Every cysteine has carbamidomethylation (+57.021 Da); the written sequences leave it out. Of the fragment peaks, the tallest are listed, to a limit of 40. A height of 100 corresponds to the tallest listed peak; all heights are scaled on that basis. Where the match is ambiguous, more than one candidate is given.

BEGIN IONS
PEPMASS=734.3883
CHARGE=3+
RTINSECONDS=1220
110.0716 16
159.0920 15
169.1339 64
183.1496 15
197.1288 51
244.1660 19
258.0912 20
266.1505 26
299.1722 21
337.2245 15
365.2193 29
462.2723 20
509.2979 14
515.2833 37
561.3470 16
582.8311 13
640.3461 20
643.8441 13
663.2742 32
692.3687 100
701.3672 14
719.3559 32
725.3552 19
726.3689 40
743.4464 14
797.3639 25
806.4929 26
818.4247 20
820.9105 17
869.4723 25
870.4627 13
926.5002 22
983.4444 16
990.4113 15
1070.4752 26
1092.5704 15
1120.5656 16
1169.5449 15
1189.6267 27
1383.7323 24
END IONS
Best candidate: VPPAPVPCPPPS[Dehydrated]PGPSAVPSSPK, probability 0.85; another sequence or form, probability 0.15
Modified residues: dehydration on S12
Formula: C101H157N25O28S
Monoisotopic mass: 2200.1351 Da
Mass error: +3.6 ppm
Matched intensity: 57%
Cleavages seen: 13 of 22
Protein match: BAG family molecular chaperone regulator 3 (BAG3, O95817)
Location: 366-388
Taxon: Homo sapiens
Observed mass: 2200.143 Da
Order not shown by the fragments: P3-A4, P7-C8, S12-P13, P15-V18, P19-S21, P22-K23
Matched peaks:
169.1339: a2
197.1288: b2
244.1660: y2
258.0912: internal-PC
266.1505: internal-PPA
337.2245: a4
365.2193: b4
462.2723: b5
515.2833: y5
643.8441: y14(2+)
692.3687: y15(2+)
701.3672: y22(3+)
818.4247: b8
820.9105: y17(2+)
869.4723: y9
926.5002: y10
1092.5704: y12
1189.6267: y13
1383.7323: y15

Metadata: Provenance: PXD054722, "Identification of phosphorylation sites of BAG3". The sample material stems from Homo sapiens. Experimental condition: strain: HEK293; material: cells; genotype: BAG3-FLAG + CaMKIIβ(D-S)-Myc overexpression; extract: anti-FLAG immunoprecipitate, BAG3 gel band, trypsin digest. Peptides were produced with trypsin as the protease. Instrument: Q Exactive, HCD.